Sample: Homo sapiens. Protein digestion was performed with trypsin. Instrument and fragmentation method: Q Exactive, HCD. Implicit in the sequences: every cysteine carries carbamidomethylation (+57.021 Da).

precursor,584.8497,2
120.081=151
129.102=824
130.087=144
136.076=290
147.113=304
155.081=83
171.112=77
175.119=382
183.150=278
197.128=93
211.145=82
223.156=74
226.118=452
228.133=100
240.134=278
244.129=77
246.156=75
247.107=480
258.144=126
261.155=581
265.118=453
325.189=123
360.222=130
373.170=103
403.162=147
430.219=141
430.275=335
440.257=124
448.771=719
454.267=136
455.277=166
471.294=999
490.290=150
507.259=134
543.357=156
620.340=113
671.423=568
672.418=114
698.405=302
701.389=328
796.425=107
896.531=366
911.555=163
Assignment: KEDIVIPLNK
Probability correct: 0.99
Modifications: none
Calculated monoisotopic mass: 1167.6863 Da
Mass error: -1.3 ppm
Bond coverage: 5 of 9
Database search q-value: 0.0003
Precursor neutral mass: 1167.685 Da
Peak identities: 129.102 (y1-H2O); 130.087 (y1-NH3); 147.113 (y1); 240.134 (b2-H2O); 244.129 (y2-NH3); 258.144 (b2); 261.155 (y2); 325.189 (PLN internal); 373.170 (b3); 454.267 (y4-NH3); 471.294 (y4); 698.405 (b6); 911.555 (y8)